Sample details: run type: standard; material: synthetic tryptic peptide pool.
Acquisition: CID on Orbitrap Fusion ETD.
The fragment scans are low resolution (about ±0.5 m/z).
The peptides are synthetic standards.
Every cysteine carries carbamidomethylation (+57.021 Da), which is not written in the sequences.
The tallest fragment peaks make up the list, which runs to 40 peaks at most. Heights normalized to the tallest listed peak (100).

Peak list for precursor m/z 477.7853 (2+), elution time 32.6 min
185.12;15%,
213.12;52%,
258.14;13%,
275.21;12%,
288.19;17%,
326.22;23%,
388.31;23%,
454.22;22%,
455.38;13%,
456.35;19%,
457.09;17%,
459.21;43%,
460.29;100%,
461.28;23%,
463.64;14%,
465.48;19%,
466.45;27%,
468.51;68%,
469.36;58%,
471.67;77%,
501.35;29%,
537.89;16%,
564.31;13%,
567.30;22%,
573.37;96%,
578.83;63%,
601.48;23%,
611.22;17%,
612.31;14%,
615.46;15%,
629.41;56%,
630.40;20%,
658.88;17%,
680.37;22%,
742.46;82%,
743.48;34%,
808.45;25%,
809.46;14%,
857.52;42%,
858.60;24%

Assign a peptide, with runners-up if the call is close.
* PDIQLLQK | 99%

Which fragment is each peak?
m/z 275.21: y2+
m/z 388.31: y3+
m/z 501.35: y4+
m/z 629.41: y5+
m/z 742.46: y6+
m/z 857.52: y7+
m/z 213.12: b2+
m/z 326.22: b3+
m/z 454.22: b4+
m/z 567.30: b5+
m/z 680.37: b6+
m/z 808.45: b7+
m/z 258.14: y2-NH3+
m/z 185.12: a2+
m/z 468.51: precursor-H2O++
m/z 630.40: y5+ isotope
m/z 743.48: y6+ isotope
m/z 809.46: b7+ isotope
m/z 858.60: y7+ isotope